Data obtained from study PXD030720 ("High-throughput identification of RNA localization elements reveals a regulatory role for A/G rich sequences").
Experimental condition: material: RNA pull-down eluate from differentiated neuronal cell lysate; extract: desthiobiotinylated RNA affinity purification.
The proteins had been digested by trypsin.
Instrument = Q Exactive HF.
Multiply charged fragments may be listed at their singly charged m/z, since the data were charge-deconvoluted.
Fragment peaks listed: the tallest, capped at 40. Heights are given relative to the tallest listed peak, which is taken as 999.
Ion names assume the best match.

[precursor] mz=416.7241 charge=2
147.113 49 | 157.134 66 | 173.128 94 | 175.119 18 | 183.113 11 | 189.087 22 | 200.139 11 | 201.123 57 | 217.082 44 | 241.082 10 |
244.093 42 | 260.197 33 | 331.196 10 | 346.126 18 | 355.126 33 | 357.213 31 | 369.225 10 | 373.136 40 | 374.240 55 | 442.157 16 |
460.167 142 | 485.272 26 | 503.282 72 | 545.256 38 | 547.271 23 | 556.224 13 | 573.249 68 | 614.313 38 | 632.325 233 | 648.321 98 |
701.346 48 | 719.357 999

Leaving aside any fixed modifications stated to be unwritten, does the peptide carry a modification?
No modification to report.

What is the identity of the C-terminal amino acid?
The residue is lysine (K).

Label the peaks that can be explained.
* 147.113 = y1
* 173.128 = a2
* 183.113 = b2-H2O
* 189.087 = internal-SE-CO
* 201.123 = b2
* 217.082 = internal-SE
* 244.093 = internal-EN
* 260.197 = y2
* 346.126 = internal-SEE
* 355.126 = internal-EEN-H2O
* 357.213 = y3-NH3
* 373.136 = internal-EEN
* 374.240 = y3
* 460.167 = internal-SEEN
* 485.272 = y4-H2O
* 503.282 = y4
* 545.256 = a5
* 556.224 = b5-NH3
* 573.249 = b5
* 614.313 = y5-H2O
* 632.325 = y5
* 701.346 = y6-H2O
* 719.357 = y6

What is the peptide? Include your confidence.
ISEENIK - fairly confident or LSEENIK - doubtful

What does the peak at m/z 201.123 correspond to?
Identity of m/z 201.123: b2 - the first 2 residues (IS), charge 1+.

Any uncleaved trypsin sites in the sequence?
No missed sites.